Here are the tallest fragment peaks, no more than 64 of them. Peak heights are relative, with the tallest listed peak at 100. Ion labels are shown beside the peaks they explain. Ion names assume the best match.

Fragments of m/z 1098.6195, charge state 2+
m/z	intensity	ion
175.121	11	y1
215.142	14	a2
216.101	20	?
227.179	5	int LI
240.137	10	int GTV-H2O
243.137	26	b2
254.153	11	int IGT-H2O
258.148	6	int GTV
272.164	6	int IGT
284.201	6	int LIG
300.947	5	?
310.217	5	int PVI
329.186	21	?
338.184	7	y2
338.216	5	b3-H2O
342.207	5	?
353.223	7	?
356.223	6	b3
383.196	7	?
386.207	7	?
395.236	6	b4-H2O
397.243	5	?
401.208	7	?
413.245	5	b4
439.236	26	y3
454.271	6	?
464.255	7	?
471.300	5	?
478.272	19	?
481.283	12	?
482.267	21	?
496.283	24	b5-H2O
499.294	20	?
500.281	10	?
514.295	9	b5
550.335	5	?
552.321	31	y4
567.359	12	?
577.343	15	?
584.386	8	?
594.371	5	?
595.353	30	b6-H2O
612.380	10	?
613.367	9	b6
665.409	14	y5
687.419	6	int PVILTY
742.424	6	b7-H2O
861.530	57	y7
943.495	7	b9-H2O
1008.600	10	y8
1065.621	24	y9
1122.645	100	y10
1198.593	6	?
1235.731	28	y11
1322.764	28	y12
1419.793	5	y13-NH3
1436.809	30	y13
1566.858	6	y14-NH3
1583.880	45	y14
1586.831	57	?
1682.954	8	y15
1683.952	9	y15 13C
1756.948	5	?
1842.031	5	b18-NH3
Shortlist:
1) ELIGTVFNSIGGFPVILTYR (very high, 99%)
Modified residues: none
Mass error: +11.6 ppm
Cleavages seen: 17 of 19
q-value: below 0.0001

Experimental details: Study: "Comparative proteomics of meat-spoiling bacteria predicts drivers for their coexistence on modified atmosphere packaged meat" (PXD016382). Experimental condition: material: bacterial cells; medium: meat simulation medium; time: exponential growth phase. The digestion used trypsin. Peptides were fragmented with HCD and the spectra were recorded on Q Exactive HF-X.